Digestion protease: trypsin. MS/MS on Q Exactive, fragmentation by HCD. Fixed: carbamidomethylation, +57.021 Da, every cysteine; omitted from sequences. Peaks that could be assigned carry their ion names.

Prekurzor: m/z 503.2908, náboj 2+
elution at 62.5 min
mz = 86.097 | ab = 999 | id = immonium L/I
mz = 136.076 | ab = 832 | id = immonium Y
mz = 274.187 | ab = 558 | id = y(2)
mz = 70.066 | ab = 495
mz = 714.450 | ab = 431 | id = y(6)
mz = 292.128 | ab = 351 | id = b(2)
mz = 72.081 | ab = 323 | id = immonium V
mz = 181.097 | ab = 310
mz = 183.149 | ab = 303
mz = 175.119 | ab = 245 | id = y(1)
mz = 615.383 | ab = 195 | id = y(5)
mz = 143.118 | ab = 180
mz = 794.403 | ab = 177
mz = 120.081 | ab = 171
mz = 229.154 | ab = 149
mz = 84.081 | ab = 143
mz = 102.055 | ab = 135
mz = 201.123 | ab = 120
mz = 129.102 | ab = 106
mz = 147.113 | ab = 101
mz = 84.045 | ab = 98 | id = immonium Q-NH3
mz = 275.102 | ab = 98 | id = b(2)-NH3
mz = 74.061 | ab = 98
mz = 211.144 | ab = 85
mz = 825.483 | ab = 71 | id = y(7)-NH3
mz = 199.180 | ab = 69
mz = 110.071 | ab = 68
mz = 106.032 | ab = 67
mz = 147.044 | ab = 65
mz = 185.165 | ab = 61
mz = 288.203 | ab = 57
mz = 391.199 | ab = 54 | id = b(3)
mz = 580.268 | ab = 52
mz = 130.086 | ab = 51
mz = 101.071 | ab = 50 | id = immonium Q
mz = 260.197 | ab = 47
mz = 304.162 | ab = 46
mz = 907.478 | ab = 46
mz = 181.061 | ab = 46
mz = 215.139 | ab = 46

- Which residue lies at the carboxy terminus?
  The residue is arginine (R).

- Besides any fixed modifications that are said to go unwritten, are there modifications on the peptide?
  No modification to report.

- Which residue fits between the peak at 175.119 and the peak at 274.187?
  Delta = 99.068; match: valine (V) (residue mass 99.068).

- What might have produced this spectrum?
  YQVLLDVR, 0.95